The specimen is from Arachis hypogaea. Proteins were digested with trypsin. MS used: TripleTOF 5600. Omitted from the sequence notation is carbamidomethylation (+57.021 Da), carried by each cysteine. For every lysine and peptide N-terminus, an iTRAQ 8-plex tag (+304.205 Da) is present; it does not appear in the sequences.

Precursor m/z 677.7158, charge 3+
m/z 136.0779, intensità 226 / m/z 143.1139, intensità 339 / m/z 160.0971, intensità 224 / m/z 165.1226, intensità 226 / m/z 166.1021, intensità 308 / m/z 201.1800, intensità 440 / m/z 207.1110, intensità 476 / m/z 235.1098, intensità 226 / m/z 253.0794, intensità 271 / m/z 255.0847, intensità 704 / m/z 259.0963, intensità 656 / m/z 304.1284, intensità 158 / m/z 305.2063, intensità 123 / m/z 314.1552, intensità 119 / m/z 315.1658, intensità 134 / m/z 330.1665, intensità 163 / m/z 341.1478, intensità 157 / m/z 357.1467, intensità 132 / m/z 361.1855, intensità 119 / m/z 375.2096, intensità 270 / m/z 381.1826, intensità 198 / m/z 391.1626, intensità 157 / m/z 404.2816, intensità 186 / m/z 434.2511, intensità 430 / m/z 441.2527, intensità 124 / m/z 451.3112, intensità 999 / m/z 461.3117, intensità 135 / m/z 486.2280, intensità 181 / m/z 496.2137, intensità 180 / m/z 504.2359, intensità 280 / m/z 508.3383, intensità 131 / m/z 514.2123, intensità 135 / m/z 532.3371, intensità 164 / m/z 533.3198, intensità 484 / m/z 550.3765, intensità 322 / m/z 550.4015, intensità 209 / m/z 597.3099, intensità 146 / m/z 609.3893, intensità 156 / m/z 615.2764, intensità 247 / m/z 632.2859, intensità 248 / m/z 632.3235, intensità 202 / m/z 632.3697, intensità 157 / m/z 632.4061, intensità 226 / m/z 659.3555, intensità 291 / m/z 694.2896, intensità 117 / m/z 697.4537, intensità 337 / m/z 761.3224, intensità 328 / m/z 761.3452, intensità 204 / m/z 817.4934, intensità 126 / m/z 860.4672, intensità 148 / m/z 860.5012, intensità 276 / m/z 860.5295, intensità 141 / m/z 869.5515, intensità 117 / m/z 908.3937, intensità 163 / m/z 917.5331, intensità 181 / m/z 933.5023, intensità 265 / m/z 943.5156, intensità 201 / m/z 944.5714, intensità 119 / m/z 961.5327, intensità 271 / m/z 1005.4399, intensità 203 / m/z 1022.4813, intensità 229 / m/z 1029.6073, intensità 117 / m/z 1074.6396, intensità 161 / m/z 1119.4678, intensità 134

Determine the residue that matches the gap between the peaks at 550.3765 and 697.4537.
Measured gap 147.0772 versus residue mass 147.0684: a match to phenylalanine (F).

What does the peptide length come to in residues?
12 residues in total.

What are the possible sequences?
EVVLDTLMEFVK, probability 99%

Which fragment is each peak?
{"b1": 434.2511, "y1": 451.3112, "b2": 533.3198, "y2": 550.3765, "y3": 697.4537, "b5": 860.5012, "b6-H2O": 943.5156, "b6": 961.5327, "b7": 1074.6396}